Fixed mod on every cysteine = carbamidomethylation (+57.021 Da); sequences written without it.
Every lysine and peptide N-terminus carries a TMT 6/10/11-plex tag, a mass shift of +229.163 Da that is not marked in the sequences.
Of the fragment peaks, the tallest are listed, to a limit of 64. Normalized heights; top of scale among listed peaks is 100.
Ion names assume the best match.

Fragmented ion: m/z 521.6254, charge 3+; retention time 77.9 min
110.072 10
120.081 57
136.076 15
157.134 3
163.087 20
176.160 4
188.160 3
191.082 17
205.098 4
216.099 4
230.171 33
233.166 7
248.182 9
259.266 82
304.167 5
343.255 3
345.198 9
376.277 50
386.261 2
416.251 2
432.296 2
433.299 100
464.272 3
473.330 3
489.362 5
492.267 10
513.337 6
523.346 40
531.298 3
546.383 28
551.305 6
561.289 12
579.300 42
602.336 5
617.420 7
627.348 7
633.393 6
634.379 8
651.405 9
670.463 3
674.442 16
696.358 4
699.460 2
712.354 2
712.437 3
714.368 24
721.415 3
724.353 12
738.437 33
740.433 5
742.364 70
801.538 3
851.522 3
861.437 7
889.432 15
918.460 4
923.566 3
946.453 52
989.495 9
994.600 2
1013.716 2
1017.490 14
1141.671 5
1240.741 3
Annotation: 120.081 (imm F); 136.076 (imm Y); 205.098 (int(FG)); 230.171 (intact tag); 345.198 (b1); 376.277 (y1); 433.299 (y2); 464.272 (a2); 492.267 (b2); 546.383 (y3); 551.305 (a3); 561.289 (b3-H2O); 579.300 (b3); 617.420 (y4); 674.442 (y5); 714.368 (a4); 724.353 (b4-H2O); 742.364 (b4); 861.437 (a5); 889.432 (b5); 918.460 (a6); 946.453 (b6); 989.495 (a7); 1017.490 (b7)
Peptide call: DFSYFGALGK
Posterior probability: 99%
Modified residues: only the fixed ones | Formula: C69[13C]8H113N13[15N]2O19 | Intensity explained: 64% | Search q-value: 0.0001 | Protein: Redox-sensing transcriptional repressor Rex (rex, O05521) | Protein positions: 53-62 | Precursor neutral mass: 1561.854 Da | Residues whose order the peaks leave open: none

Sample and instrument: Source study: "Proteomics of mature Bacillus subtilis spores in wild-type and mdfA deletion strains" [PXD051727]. The sample was taken from Bacillus subtilis PY79. The sample: strain: PY79; material: mature spores; extract: high pH reversed-phase peptide fraction; fraction: 6. Cleaved with trypsin. The experiment used Orbitrap Fusion as its mass spectrometer.